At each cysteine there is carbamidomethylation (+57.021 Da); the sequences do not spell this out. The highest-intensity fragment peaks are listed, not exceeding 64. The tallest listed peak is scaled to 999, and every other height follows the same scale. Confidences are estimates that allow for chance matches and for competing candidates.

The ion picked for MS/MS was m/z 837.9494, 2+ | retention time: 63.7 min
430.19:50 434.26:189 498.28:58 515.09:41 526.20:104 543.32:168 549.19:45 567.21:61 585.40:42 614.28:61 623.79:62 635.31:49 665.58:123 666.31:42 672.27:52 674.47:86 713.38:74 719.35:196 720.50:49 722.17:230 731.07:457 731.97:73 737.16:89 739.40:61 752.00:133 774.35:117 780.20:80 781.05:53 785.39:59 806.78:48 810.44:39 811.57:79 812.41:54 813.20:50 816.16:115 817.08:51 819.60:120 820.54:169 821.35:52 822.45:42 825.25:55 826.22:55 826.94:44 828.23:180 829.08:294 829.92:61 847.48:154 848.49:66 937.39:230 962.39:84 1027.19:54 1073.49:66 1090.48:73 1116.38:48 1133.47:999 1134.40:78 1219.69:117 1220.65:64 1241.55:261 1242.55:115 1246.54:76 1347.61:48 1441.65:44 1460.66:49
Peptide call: TIIQEQDKGLDSLSK (99%)
Mods: none
Calculated mass: 1673.8836 Da
Mass error: +0.4 ppm
Explained intensity: 41%
Cleavages seen: 10 of 14
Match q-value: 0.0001
Fragment ions: y13++ = 731.07, prec-H2O++ = 829.08, b11 = 1241.55, y7 = 719.35, y4 = 434.26, b7 = 828.23, y8 = 847.48, y11 = 1219.69, b11 isotope = 1242.55, y12++ = 674.47, y9 = 962.39, b6 = 713.38, y10 = 1090.48, y8 isotope = 848.49, y10-NH3 = 1073.49, y11 isotope = 1220.65, b5-H2O = 567.21, y7 isotope = 720.50, y13 = 1460.66, y12 = 1347.61, y5 = 549.19, b13 = 1441.65, b5 = 585.40, b7-H2O = 810.44

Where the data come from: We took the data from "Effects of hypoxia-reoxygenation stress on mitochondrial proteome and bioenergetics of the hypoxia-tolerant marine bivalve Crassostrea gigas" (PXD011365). Sample from Magallana gigas. The sample: material: gill mitochondria; extract: phosphoprotein-enriched mitochondrial proteins. Digestion of the proteins employed trypsin. Peptides were fragmented with CID. Fragment m/z values are accurate only to about 0.5.